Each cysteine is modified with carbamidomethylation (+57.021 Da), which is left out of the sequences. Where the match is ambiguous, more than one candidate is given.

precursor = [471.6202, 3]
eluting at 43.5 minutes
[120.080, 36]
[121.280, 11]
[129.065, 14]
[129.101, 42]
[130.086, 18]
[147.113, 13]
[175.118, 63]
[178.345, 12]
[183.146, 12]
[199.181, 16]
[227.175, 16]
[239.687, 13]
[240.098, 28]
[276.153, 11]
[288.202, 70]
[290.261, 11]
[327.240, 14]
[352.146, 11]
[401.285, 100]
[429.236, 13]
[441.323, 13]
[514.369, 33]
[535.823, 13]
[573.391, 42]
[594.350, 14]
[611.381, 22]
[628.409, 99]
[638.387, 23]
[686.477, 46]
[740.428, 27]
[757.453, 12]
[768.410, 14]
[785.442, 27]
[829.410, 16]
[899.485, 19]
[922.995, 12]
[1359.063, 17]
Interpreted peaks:
175.118 y1
199.181 LL-CO internal
227.175 LL internal
288.202 y2
327.240 b3
401.285 y3
429.236 VLDT internal
514.369 y4
611.381 y5-NH3
628.409 y5
638.387 b6-H2O
740.428 y6-NH3
757.453 y6
768.410 b7-NH3
785.442 b7
899.485 b8
Leading candidate: KVVLDTENLLLR (confidence 0.99)
Chemical formula: C63H113N17O19
Monoisotopic mass: 1411.8399 Da
Precursor mass error: -0.8 ppm
Backbone bonds with an ion: 7 of 11
Source protein: Protein MCM10 homolog (mcm-10, Q9U2C2)
Taxon: Caenorhabditis elegans
Neutral mass: 1411.839 Da

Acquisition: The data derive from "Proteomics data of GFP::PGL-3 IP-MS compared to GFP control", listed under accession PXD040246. The analysed material came from Caenorhabditis elegans. The sample: material: embryos; treatment: heat stress (26 °C); extract: GFP-Trap immunoprecipitation. Enzymatic digestion was performed using trypsin. Acquisition: HCD on Orbitrap Exploris 480.